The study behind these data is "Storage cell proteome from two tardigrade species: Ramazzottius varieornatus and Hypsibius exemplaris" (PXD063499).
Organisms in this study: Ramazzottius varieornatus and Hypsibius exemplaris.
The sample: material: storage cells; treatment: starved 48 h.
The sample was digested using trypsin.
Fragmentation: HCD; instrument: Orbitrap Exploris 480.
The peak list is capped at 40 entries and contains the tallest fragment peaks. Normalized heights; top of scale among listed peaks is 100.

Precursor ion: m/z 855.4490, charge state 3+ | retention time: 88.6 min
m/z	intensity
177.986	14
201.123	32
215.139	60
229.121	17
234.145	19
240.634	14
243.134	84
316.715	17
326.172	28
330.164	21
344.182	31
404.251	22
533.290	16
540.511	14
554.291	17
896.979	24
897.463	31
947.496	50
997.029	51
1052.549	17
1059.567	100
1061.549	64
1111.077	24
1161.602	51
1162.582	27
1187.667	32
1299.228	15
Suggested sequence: IETVEVTTDEFIKPQTTVEGLSK (firm, 99%)
Chemical formula: C113H186N26O41; Bonds covered: 10 of 22; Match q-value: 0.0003; Neutral mass: 2563.325 Da; Residues whose order the peaks leave open: I1-E2, T7-I12, P14-V18, G20-L21, S22-K23
Annotated peaks:
TV internal 201.12
a2 215.14
y2 234.15
b2 243.13
b3-H2O 326.17
ETV internal 330.16
b3 344.18
y4 404.25
y5 533.29
y17^2 947.50
y18^2 997.03
y19-H2O^2 1052.55
y10 1059.57
y19^2 1061.55
y20^2 1111.08
y21^2 1161.60
y11 1187.67